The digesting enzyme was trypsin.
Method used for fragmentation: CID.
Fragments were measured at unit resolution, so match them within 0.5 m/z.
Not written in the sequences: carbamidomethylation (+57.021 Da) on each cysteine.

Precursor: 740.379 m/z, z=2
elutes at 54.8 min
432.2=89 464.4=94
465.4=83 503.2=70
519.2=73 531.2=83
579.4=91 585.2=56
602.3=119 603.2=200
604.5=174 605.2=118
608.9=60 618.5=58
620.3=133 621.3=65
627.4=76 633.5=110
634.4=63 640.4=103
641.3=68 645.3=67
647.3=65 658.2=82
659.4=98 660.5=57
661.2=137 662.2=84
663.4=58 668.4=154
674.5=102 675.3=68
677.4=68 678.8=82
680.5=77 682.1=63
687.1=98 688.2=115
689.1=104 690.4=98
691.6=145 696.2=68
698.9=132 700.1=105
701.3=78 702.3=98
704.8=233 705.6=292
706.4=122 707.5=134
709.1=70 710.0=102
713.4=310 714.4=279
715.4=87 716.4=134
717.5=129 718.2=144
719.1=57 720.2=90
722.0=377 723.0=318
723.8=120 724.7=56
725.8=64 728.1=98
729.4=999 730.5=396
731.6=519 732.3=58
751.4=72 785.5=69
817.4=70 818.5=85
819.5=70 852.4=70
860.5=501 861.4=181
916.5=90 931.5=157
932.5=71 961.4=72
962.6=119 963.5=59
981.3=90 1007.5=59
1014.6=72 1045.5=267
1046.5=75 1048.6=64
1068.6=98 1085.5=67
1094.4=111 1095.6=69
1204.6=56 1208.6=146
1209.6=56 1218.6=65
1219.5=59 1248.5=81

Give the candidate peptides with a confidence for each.
ASIYNAMPLSGVEK (secure)

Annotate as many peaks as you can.
729.4 [y7]; 731.6 [p-H2O^2]; 860.5 [y8]; 730.5 [y7 13C]; 1045.5 [y10]; 704.8 [y13^2]; 603.2 [b6-NH3]; 861.4 [y8 13C]; 931.5 [y9]; 1208.6 [y11]; 620.3 [b6]; 602.3 [b6-H2O]; 432.2 [y4]; 531.2 [b5-H2O]; 1046.5 [y10 13C]; 519.2 [y5]; 961.4 [b9]; 751.4 [b7]; 932.5 [y9 13C]; 621.3 [b6 13C]; 1048.6 [b10]; 1209.6 [y11 13C]; 1204.6 [b12]